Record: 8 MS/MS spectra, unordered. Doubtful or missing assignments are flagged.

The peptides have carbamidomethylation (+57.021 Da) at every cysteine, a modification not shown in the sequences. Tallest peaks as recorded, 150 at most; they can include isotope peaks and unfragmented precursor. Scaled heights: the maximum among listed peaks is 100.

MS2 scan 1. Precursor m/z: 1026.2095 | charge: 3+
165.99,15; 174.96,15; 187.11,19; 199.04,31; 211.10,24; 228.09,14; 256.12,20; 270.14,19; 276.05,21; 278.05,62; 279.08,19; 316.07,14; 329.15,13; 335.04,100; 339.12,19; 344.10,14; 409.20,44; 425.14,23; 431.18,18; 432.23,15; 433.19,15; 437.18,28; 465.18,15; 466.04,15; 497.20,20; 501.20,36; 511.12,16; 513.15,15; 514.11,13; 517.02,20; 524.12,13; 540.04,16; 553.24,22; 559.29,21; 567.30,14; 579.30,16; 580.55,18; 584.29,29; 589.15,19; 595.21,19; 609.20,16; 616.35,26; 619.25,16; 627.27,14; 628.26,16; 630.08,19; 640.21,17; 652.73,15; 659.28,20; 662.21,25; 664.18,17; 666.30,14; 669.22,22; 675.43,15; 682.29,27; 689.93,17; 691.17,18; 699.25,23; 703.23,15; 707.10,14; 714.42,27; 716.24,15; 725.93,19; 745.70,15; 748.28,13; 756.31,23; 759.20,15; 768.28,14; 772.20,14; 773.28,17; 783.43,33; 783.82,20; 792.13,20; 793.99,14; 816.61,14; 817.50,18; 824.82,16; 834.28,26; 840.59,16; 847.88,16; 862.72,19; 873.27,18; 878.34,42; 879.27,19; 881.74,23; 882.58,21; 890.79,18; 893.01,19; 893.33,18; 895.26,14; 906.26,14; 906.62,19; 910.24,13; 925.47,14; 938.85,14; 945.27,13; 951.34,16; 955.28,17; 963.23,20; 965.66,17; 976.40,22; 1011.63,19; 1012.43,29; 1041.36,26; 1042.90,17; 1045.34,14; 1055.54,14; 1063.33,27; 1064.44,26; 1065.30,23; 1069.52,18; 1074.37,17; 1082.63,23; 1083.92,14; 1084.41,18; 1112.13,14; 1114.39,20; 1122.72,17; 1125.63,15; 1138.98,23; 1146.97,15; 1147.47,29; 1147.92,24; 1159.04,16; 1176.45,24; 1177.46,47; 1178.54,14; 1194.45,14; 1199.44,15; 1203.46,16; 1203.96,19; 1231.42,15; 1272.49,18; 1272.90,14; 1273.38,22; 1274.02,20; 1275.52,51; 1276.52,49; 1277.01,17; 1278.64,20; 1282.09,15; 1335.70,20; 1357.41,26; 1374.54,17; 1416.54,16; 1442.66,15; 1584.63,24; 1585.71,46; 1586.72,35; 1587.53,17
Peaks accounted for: -
Leading candidate: none found

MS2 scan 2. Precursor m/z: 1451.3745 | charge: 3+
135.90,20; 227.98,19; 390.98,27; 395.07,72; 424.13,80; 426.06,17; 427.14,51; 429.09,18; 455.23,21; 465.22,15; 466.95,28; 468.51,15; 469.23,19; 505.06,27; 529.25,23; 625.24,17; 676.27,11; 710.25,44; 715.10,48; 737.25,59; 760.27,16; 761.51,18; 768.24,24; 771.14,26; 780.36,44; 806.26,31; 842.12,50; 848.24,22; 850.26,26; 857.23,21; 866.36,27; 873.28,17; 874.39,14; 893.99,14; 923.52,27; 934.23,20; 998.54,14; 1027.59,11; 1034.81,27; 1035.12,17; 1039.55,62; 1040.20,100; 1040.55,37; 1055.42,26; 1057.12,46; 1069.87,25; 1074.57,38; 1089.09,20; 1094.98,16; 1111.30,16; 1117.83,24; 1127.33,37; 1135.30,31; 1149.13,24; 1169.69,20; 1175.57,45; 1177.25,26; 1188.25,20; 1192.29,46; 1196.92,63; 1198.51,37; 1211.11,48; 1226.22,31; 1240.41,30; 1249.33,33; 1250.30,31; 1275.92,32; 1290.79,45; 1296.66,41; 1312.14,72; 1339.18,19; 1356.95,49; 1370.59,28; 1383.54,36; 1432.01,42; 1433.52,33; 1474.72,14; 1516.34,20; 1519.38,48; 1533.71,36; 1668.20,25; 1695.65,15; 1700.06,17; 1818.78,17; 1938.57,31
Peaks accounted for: -
Leading candidate: unidentified

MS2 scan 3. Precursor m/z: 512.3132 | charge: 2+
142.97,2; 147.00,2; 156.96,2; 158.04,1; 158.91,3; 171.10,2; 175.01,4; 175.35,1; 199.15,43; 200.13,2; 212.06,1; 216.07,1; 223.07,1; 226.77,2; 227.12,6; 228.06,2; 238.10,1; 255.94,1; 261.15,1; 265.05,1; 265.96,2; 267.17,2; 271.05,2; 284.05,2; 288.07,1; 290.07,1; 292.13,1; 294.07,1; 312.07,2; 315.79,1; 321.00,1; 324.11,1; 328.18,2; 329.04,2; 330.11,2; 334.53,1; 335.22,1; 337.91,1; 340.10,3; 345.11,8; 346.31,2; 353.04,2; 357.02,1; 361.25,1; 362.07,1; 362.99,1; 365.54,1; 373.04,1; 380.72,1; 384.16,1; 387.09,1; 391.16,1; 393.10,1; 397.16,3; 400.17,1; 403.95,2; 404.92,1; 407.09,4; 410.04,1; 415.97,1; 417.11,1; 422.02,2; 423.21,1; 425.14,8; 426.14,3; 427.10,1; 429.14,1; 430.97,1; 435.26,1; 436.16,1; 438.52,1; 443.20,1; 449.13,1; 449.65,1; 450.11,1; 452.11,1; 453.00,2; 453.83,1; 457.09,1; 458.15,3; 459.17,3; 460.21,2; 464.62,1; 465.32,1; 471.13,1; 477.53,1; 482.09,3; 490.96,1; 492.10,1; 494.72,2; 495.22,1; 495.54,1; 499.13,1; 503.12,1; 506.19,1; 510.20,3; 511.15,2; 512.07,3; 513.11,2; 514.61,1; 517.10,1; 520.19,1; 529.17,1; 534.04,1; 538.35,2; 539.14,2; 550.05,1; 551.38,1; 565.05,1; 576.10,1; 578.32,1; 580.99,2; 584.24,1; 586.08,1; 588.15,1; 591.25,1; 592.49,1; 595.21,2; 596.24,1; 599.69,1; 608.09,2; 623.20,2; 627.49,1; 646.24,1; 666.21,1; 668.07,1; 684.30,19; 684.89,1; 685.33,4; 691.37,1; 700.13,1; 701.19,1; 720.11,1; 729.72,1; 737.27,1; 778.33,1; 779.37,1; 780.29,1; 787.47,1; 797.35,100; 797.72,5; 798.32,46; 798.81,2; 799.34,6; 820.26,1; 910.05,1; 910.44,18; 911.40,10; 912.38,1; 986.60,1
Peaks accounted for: -
Leading candidate: not identified

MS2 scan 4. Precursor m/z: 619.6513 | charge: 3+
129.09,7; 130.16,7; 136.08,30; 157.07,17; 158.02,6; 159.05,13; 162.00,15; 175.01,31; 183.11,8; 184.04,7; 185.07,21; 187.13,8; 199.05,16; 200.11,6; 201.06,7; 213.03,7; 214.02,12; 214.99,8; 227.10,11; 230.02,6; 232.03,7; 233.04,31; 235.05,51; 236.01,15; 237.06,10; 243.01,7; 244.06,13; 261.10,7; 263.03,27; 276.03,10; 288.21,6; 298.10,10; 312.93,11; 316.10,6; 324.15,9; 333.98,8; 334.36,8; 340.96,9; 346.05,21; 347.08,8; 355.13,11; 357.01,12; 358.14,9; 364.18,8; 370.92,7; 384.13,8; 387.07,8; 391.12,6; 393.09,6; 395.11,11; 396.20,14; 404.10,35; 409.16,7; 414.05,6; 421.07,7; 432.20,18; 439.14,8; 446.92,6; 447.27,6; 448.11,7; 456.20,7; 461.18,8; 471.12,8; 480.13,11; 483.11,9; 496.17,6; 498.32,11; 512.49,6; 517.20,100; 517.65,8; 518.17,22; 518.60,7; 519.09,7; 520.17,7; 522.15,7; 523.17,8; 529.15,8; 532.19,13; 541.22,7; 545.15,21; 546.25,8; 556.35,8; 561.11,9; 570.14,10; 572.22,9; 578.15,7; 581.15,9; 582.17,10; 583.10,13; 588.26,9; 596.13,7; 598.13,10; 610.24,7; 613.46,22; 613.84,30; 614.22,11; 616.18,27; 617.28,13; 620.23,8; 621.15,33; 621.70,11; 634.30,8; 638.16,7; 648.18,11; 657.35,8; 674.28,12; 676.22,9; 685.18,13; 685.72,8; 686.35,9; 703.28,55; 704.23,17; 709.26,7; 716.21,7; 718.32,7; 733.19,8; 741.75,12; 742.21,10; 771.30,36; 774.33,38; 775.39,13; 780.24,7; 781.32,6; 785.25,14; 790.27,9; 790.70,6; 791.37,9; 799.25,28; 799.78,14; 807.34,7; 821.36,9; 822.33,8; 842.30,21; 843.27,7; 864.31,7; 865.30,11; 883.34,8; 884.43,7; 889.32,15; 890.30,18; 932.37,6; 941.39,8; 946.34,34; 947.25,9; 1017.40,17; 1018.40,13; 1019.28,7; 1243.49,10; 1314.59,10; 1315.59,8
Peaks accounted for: -
Leading candidate: no reliable match

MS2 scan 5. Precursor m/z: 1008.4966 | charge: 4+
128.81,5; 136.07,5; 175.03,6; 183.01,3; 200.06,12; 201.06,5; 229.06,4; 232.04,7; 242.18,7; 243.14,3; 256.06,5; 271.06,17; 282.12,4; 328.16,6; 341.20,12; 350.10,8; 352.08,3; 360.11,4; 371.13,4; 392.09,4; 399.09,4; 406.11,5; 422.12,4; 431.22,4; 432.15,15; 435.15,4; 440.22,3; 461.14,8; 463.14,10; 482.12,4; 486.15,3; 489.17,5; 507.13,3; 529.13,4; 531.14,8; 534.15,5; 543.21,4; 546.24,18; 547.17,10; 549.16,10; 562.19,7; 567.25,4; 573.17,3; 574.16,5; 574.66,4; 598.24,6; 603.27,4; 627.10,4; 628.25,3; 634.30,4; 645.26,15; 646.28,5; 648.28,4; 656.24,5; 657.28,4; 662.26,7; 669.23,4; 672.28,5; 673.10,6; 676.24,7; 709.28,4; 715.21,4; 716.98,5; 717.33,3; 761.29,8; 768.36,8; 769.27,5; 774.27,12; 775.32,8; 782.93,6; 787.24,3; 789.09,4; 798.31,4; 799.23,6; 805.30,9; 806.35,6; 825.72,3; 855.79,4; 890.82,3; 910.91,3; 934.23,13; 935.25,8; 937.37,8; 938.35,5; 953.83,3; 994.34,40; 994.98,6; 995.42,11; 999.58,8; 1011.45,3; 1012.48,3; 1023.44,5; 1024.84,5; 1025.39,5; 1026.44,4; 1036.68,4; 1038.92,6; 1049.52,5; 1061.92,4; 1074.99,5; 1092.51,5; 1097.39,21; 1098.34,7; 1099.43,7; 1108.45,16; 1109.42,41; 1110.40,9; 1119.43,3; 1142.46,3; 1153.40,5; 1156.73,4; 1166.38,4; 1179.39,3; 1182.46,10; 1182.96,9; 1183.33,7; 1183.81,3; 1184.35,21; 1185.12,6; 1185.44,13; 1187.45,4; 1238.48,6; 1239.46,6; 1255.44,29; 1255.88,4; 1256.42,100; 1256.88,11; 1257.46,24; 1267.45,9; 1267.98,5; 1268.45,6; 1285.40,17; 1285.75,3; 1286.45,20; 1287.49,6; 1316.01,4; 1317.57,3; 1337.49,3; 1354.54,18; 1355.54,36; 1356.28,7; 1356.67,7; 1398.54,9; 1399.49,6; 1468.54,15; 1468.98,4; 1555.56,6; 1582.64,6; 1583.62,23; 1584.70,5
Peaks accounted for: -
Leading candidate: no peptide assigned

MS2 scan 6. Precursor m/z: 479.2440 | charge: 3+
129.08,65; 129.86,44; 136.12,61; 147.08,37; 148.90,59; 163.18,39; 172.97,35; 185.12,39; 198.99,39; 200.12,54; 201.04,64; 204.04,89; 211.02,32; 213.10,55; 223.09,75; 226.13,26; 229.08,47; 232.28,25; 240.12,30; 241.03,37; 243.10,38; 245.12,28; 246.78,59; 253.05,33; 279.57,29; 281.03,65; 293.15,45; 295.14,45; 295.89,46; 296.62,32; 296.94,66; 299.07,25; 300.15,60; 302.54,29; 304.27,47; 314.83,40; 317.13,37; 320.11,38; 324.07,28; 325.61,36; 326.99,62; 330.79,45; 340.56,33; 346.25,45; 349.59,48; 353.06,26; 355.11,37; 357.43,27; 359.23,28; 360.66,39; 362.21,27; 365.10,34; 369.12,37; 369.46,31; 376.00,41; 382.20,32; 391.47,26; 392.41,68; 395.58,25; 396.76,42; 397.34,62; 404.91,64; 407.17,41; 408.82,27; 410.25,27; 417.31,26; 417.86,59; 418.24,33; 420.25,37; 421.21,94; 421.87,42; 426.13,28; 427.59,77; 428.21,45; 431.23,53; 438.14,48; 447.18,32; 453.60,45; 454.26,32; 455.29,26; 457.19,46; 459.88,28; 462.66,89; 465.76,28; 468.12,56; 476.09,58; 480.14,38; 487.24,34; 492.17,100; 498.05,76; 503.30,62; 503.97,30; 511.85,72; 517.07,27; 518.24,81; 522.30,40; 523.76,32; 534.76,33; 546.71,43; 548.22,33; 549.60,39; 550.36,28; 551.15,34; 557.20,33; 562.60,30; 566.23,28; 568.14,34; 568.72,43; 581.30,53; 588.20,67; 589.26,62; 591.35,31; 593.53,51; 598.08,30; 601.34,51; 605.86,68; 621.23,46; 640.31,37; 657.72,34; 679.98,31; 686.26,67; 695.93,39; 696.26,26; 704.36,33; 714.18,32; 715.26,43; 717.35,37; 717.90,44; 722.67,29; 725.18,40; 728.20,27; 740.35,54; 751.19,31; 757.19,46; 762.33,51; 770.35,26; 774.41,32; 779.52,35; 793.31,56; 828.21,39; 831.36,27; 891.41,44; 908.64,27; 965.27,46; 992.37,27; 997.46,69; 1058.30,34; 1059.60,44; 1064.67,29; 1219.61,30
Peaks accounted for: -
Leading candidate: none found

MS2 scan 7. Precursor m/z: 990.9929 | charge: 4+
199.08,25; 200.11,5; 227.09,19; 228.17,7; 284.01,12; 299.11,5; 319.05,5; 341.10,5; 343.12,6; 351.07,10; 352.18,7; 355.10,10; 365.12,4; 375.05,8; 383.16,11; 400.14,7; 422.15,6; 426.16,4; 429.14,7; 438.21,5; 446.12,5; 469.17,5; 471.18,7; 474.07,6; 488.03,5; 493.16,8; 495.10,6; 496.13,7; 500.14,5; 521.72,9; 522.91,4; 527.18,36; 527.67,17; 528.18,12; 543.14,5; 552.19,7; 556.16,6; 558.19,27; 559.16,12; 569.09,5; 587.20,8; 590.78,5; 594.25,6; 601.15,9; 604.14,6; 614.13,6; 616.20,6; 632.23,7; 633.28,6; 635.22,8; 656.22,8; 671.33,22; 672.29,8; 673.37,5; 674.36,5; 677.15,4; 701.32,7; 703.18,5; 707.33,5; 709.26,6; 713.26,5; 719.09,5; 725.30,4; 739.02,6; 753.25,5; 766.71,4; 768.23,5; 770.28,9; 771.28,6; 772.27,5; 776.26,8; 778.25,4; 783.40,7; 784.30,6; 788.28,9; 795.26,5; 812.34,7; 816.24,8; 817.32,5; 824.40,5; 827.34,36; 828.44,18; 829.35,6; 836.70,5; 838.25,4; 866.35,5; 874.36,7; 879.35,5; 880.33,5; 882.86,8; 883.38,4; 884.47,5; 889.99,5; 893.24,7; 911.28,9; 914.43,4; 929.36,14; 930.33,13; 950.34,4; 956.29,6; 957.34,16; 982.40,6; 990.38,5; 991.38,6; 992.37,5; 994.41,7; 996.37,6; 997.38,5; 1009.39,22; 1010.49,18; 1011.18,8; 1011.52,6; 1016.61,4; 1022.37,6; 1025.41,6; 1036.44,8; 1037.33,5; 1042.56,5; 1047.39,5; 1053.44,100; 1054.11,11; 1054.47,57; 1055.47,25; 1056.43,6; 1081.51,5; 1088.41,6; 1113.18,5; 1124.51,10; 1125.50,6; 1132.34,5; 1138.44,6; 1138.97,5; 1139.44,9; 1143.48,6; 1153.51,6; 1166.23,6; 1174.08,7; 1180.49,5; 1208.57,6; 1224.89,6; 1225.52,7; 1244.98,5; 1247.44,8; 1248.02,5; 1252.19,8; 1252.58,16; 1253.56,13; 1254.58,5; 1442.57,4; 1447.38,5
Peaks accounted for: -
Leading candidate: unidentified

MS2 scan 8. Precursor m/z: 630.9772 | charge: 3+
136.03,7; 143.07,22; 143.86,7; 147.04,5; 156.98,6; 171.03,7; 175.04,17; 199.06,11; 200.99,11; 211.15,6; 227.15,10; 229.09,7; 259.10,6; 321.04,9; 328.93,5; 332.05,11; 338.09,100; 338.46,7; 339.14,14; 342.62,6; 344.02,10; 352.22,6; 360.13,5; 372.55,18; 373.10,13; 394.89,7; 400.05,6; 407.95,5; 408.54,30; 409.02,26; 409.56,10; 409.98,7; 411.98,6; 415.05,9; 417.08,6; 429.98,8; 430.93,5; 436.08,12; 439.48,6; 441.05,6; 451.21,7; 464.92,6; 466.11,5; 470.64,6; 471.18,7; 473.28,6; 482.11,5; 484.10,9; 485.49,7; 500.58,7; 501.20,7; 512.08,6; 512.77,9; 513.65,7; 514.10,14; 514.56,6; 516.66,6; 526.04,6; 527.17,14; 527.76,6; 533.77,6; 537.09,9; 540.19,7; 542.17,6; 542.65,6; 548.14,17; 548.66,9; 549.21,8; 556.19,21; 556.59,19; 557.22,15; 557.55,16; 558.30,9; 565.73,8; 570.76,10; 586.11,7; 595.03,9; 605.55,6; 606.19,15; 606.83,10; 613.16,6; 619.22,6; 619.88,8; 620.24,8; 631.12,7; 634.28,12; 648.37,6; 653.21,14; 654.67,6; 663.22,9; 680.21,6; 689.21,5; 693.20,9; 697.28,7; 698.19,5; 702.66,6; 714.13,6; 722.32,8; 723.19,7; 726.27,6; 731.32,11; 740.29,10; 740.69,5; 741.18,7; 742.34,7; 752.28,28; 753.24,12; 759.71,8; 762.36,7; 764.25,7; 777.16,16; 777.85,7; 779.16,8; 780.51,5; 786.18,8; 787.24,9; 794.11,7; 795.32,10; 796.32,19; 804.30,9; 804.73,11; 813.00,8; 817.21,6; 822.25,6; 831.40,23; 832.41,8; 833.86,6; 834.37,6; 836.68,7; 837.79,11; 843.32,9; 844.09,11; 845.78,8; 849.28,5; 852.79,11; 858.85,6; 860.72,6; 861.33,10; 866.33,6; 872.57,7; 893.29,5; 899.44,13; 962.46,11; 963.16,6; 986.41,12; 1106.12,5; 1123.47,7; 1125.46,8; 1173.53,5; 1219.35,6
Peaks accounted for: -
Leading candidate: no peptide assigned

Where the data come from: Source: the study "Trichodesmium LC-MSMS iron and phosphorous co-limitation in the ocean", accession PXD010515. The sample is from Trichodesmium erythraeum IMS101. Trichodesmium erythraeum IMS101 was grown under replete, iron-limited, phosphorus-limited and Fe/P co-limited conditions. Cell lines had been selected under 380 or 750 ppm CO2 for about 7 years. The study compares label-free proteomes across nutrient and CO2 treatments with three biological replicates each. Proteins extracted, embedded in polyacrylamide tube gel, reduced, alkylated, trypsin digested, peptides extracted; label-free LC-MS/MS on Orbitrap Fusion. Conditions of this sample: strain: IMS101. Protein digestion was performed with trypsin. Run on Orbitrap Fusion. Fragment tolerance: 0.5 m/z.